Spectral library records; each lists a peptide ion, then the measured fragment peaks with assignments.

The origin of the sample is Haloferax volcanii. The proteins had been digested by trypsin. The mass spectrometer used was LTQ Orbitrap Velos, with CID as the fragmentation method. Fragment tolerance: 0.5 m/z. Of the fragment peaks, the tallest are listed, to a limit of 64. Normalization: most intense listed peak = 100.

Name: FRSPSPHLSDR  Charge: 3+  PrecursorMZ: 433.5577
mass:175.16 relInt:15 ion:y1
mass:209.00 relInt:32
mass:210.95 relInt:34
mass:274.17 relInt:9
mass:304.43 relInt:7 ion:b2
mass:314.12 relInt:31 ion:y5 2+
mass:319.07 relInt:20
mass:320.92 relInt:100
mass:322.12 relInt:15
mass:322.95 relInt:83
mass:336.53 relInt:12
mass:338.32 relInt:7
mass:339.50 relInt:14
mass:345.21 relInt:22
mass:362.58 relInt:21
mass:363.23 relInt:8
mass:368.51 relInt:9
mass:373.27 relInt:7 ion:b3-H2O
mass:377.21 relInt:32 ion:y3
mass:381.02 relInt:8
mass:383.28 relInt:20
mass:384.23 relInt:11
mass:387.43 relInt:13
mass:388.37 relInt:12
mass:390.01 relInt:8
mass:391.44 relInt:45
mass:396.77 relInt:23
mass:397.92 relInt:10
mass:399.12 relInt:10
mass:401.40 relInt:7
mass:402.94 relInt:9
mass:405.24 relInt:25 ion:b7 2+
mass:406.09 relInt:17
mass:408.06 relInt:15
mass:416.54 relInt:9
mass:441.47 relInt:8
mass:448.15 relInt:7
mass:461.98 relInt:26 ion:b8 2+
mass:470.57 relInt:11
mass:472.52 relInt:7
mass:473.58 relInt:8
mass:481.90 relInt:9
mass:488.15 relInt:11
mass:489.48 relInt:11
mass:490.34 relInt:85 ion:y4
mass:491.37 relInt:18 ion:y4 isotope
mass:493.31 relInt:17
mass:497.88 relInt:10
mass:504.25 relInt:25
mass:514.21 relInt:12
mass:523.20 relInt:9
mass:529.69 relInt:10
mass:554.19 relInt:13
mass:557.46 relInt:12
mass:563.09 relInt:28 ion:b10 2+
mass:567.99 relInt:8
mass:571.84 relInt:8
mass:575.38 relInt:42 ion:b5
mass:576.42 relInt:11
mass:581.86 relInt:9
mass:627.44 relInt:21 ion:y5
mass:628.54 relInt:8 ion:y5 isotope
mass:635.26 relInt:8
mass:672.46 relInt:7 ion:b6
Estimated confidence: 99%

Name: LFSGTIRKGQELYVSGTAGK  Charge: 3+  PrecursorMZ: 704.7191
mass:233.17 relInt:5
mass:349.39 relInt:3
mass:406.31 relInt:3
mass:433.33 relInt:3
mass:520.43 relInt:4
mass:521.57 relInt:4
mass:574.26 relInt:3
mass:589.18 relInt:4
mass:592.62 relInt:2
mass:606.43 relInt:5
mass:608.61 relInt:3
mass:609.71 relInt:3
mass:612.09 relInt:16 ion:y18-H2O 3+
mass:618.15 relInt:23 ion:y18 3+
mass:619.17 relInt:14
mass:620.38 relInt:6
mass:627.82 relInt:3
mass:632.15 relInt:3
mass:638.88 relInt:3
mass:642.54 relInt:3
mass:651.61 relInt:4
mass:652.33 relInt:3
mass:661.83 relInt:4
mass:666.04 relInt:6
mass:667.62 relInt:27
mass:670.61 relInt:3
mass:672.53 relInt:5
mass:673.89 relInt:4
mass:676.46 relInt:3
mass:678.79 relInt:5
mass:719.52 relInt:3
mass:733.49 relInt:3
mass:739.15 relInt:5
mass:747.71 relInt:6
mass:766.59 relInt:3
mass:779.70 relInt:3
mass:782.57 relInt:13 ion:y8
mass:783.60 relInt:7 ion:y8 isotope
mass:794.50 relInt:4
mass:803.71 relInt:5
mass:805.06 relInt:3
mass:807.04 relInt:3
mass:841.23 relInt:3
mass:841.98 relInt:3
mass:845.95 relInt:4
mass:855.18 relInt:4
mass:874.75 relInt:2
mass:883.37 relInt:25 ion:y17 2+
mass:896.97 relInt:5
mass:905.31 relInt:4
mass:909.61 relInt:6
mass:910.90 relInt:4
mass:915.68 relInt:2
mass:918.08 relInt:18
mass:919.02 relInt:7
mass:926.86 relInt:100 ion:y18 2+
mass:927.58 relInt:24
mass:928.21 relInt:12
mass:935.02 relInt:2
mass:947.10 relInt:4
mass:958.69 relInt:5
mass:974.96 relInt:4
mass:984.06 relInt:3
mass:1000.72 relInt:14
Estimated confidence: 99%

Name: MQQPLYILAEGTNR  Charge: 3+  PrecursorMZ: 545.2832
mass:390.37 relInt:13 ion:y3
mass:397.22 relInt:18
mass:427.46 relInt:23
mass:437.81 relInt:61
mass:438.52 relInt:14
mass:443.67 relInt:18
mass:447.33 relInt:60 ion:y4
mass:448.45 relInt:30
mass:450.23 relInt:11
mass:458.39 relInt:25
mass:461.78 relInt:21
mass:464.12 relInt:16
mass:464.85 relInt:32
mass:468.19 relInt:10
mass:471.34 relInt:12
mass:477.50 relInt:55
mass:486.00 relInt:15
mass:492.58 relInt:19
mass:494.44 relInt:100 ion:b8 2+
mass:496.26 relInt:40
mass:499.17 relInt:19
mass:500.31 relInt:22
mass:502.23 relInt:13
mass:504.76 relInt:18
mass:506.83 relInt:22
mass:509.05 relInt:24
mass:510.10 relInt:23
mass:513.59 relInt:50
mass:516.30 relInt:27
mass:576.43 relInt:51 ion:y5
mass:585.17 relInt:17
mass:590.63 relInt:26
mass:591.46 relInt:17
mass:594.63 relInt:16 ion:b10 2+
mass:597.72 relInt:45
mass:598.80 relInt:24
mass:603.52 relInt:24
mass:608.30 relInt:11
mass:618.03 relInt:15
mass:621.33 relInt:14
mass:628.82 relInt:16
mass:629.47 relInt:11
mass:635.70 relInt:13
mass:636.73 relInt:24
mass:641.24 relInt:22
mass:646.11 relInt:30
mass:647.58 relInt:31 ion:y6
mass:648.52 relInt:19
mass:650.49 relInt:12
mass:660.12 relInt:21
mass:666.71 relInt:20
mass:667.95 relInt:11
mass:678.75 relInt:18
mass:683.37 relInt:13
mass:684.99 relInt:14
mass:693.95 relInt:27
mass:695.88 relInt:38
mass:705.54 relInt:11
mass:720.89 relInt:12
mass:732.75 relInt:11
mass:761.56 relInt:42 ion:b6
mass:762.54 relInt:11 ion:b6 isotope
mass:874.67 relInt:34 ion:b7
mass:875.63 relInt:17 ion:b7 isotope
Estimated confidence: 99%